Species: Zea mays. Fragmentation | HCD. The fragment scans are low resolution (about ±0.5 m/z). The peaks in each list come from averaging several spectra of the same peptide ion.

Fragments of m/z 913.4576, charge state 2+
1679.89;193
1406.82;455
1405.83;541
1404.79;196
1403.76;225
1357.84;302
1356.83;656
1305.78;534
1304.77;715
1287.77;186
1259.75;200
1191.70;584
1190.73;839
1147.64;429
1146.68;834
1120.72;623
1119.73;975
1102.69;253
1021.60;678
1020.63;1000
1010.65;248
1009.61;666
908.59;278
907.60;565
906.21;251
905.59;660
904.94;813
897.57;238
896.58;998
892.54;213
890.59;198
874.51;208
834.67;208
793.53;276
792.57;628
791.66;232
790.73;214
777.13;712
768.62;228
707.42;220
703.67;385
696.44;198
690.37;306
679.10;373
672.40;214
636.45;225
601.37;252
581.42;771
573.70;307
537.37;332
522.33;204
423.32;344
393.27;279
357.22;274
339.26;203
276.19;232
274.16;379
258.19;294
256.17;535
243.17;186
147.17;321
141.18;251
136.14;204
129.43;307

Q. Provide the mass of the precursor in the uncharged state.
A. 1824.901 Da, obtained as 2 × (m/z − 1.00728).

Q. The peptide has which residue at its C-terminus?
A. Lysine, written K.

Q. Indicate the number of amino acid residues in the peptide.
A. It contains 16 residues.

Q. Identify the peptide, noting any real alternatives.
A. {"GTDFTNAVIDRVNFEK": "99%"}

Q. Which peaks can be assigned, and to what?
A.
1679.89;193 b_15+
1406.82;455 y_12+ isotope
1405.83;541 y_12+
1404.79;196 b_13+ isotope
1403.76;225 b_13+
1357.84;302 ?
1356.83;656 ?
1305.78;534 y_11+ isotope
1304.77;715 y_11+
1287.77;186 y_11-NH3+
1259.75;200 ?
1191.70;584 y_10+ isotope
1190.73;839 y_10+
1147.64;429 ?
1146.68;834 ?
1120.72;623 y_9+ isotope
1119.73;975 y_9+
1102.69;253 y_9-NH3+
1021.60;678 y_8+ isotope
1020.63;1000 y_8+
1010.65;248 ?
1009.61;666 ?
908.59;278 y_7+ isotope
907.60;565 y_7+
906.21;251 ?
905.59;660 ?
904.94;813 ?
897.57;238 ?
896.58;998 ?
892.54;213 ?
890.59;198 y_7-NH3+
874.51;208 ?
834.67;208 y_14++
793.53;276 y_6+ isotope
792.57;628 y_6+
791.66;232 ?
790.73;214 ?
777.13;712 y_13++
768.62;228 ?
707.42;220 b_7+
703.67;385 y_12++
696.44;198 ?
690.37;306 b_7-NH3+
679.10;373 ?
672.40;214 ?
636.45;225 y_5+
601.37;252 ?
581.42;771 ?
573.70;307 ?
537.37;332 y_4+
522.33;204 b_5+
423.32;344 y_3+
393.27;279 a_4+
357.22;274 ?
339.26;203 ?
276.19;232 y_2+
274.16;379 b_3+
258.19;294 y_2-H2O+
256.17;535 b_3-H2O+
243.17;186 ?
147.17;321 y_1+
141.18;251 b_2-H2O+
136.14;204 ?
129.43;307 ?

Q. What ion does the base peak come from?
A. What appears at m/z 1020.63 is y_8+, namely the last 8 residues (IDRVNFEK), charge 1+.